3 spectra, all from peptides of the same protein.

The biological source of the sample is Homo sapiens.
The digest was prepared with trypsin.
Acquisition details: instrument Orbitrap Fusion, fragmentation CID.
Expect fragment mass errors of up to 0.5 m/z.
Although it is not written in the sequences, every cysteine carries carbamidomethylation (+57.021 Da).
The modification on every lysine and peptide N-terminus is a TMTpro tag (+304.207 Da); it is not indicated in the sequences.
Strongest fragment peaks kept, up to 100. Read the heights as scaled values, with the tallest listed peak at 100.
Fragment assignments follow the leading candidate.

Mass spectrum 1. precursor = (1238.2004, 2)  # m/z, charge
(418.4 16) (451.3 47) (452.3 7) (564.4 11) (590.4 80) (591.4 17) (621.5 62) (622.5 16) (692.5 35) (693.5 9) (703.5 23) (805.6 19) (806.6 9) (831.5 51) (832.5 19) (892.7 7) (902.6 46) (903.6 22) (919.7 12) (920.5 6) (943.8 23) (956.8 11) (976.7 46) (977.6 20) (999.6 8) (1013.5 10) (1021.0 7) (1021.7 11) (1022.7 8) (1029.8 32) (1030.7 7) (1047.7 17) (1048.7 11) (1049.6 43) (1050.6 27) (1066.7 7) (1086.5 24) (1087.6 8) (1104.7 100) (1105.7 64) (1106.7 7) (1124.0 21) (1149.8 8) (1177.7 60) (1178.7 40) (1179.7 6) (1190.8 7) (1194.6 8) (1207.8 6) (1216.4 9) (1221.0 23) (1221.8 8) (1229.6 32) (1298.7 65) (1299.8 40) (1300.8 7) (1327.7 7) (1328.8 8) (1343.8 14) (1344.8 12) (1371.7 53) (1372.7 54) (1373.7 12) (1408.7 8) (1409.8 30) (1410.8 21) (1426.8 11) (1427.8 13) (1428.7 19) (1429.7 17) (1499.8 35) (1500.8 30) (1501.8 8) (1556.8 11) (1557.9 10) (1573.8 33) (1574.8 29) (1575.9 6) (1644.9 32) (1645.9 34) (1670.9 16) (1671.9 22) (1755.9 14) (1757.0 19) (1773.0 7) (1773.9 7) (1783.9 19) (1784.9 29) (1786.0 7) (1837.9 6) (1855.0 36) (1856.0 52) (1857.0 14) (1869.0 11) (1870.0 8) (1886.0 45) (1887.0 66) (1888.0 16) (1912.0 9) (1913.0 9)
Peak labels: [(418.4, "b1"), (451.3, "y1"), (452.3, "y1 13C"), (564.4, "y2"), (590.4, "b3"), (591.4, "b3 13C"), (621.5, "y3"), (622.5, "y3 13C"), (692.5, "y4"), (693.5, "y4 13C"), (703.5, "b4"), (805.6, "y5"), (806.6, "y5 13C"), (831.5, "b5"), (832.5, "b5 13C"), (892.7, "b15²⁺"), (902.6, "b6"), (903.6, "b6 13C"), (919.7, "y6"), (920.5, "y6 13C"), (943.8, "y16²⁺"), (956.8, "b17²⁺"), (976.7, "y7"), (977.6, "y7 13C"), (1021.7, "a7"), (1029.8, "y18²⁺"), (1047.7, "y8"), (1048.7, "y8 13C"), (1049.6, "b7"), (1050.6, "b7 13C"), (1104.7, "y9"), (1105.7, "y9 13C"), (1177.7, "b8"), (1178.7, "b8 13C"), (1229.6, "precursor-H2O²⁺"), (1298.7, "y11"), (1299.8, "y11 13C"), (1343.8, "a10"), (1371.7, "b10"), (1372.7, "b10 13C"), (1426.8, "y12"), (1428.7, "b11"), (1429.7, "b11 13C"), (1499.8, "b12"), (1500.8, "b12 13C"), (1556.8, "b13"), (1557.9, "b13 13C"), (1573.8, "y13"), (1574.8, "y13 13C"), (1644.9, "y14"), (1645.9, "y14 13C"), (1670.9, "b14"), (1755.9, "y15-NH3 or a15"), (1773.0, "y15"), (1773.9, "y15 13C"), (1783.9, "b15"), (1837.9, "b16-NH3"), (1855.0, "b16"), (1869.0, "y16-NH3"), (1870.0, "y16-NH3 13C"), (1886.0, "y16"), (1912.0, "b17"), (1913.0, "b17 13C")]
Best candidate: IGDLQAFQGHGAGNLAGLK
Certainty: 99%
Other possibilities: nothing close

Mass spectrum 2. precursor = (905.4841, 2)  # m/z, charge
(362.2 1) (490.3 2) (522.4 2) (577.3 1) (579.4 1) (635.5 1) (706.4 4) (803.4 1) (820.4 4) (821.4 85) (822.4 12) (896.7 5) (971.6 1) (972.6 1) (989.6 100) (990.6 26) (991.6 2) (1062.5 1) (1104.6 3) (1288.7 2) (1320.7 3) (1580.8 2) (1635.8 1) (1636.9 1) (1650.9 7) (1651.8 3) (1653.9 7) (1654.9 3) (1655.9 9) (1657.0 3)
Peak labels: [(490.3, "b2"), (522.4, "y4"), (577.3, "b3"), (706.4, "b4"), (803.4, "b5-H2O"), (821.4, "b5"), (822.4, "b5 13C"), (896.7, "precursor-H2O²⁺"), (971.6, "y9-H2O"), (989.6, "y9"), (990.6, "y9 13C"), (1062.5, "b8"), (1104.6, "y10"), (1288.7, "b10"), (1320.7, "y12"), (1635.8, "b13"), (1636.9, "b13 13C")]
Best candidate: GQSEDPGSLLSLFR
Certainty: 99%
Other possibilities: nothing close

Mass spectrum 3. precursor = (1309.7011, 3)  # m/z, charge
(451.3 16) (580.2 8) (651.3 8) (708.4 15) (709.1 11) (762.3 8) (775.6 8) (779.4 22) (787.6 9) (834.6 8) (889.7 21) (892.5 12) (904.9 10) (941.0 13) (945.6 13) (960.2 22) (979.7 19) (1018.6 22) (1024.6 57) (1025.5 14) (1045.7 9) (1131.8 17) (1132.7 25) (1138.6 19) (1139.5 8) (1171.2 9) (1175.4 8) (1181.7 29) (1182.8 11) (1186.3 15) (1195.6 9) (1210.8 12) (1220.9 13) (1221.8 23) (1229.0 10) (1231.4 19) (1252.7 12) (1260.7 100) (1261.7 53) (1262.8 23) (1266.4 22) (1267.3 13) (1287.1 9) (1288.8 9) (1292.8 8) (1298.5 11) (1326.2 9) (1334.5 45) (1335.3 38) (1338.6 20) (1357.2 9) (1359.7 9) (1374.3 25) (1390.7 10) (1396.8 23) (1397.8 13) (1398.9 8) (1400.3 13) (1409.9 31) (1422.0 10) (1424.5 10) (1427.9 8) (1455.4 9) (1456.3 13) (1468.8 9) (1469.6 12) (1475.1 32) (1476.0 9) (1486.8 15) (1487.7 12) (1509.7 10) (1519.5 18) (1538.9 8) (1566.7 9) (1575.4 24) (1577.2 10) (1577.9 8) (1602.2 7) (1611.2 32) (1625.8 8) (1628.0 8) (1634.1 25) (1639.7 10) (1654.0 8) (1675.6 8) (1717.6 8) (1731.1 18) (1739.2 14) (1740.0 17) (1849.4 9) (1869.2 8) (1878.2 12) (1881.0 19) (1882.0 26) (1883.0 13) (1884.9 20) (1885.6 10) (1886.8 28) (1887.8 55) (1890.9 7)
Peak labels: [(451.3, "y1"), (580.2, "y2"), (651.3, "y3"), (708.4, "y4"), (775.6, "b4"), (779.4, "y5"), (892.5, "y16²⁺ or y6"), (941.0, "y17²⁺"), (960.2, "b11²⁺"), (979.7, "y7"), (1018.6, "b6"), (1131.8, "b7"), (1181.7, "y9"), (1182.8, "y9 13C"), (1186.3, "b15-H2O²⁺"), (1252.7, "y10"), (1260.7, "b8"), (1261.7, "b8 13C"), (1266.4, "b17²⁺"), (1292.8, "y11-NH3"), (1334.5, "y21²⁺"), (1338.6, "b19²⁺"), (1396.8, "y12"), (1397.8, "y12 13C"), (1400.3, "b21-H2O²⁺"), (1455.4, "y23²⁺"), (1468.8, "b10-H2O"), (1475.1, "b22²⁺"), (1486.8, "b10"), (1487.7, "b10 13C"), (1538.9, "y14"), (1577.2, "y25²⁺"), (1881.0, "y17"), (1882.0, "y17 13C")]
Best candidate: EVELNELEPEKQPMNAASGAAMSLAGAEK
Certainty: 99%
Other possibilities: nothing close

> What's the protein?
Amino acid transporter heavy chain SLC3A2 (SLC3A2, P08195).

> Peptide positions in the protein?
EVELNELEPEKQPMNAASGAAMSLAGAEK (112-140), IGDLQAFQGHGAGNLAGLK (227-245), GQSEDPGSLLSLFR (511-524).

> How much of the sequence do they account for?
Sequence coverage: 62/630 residues, 10%.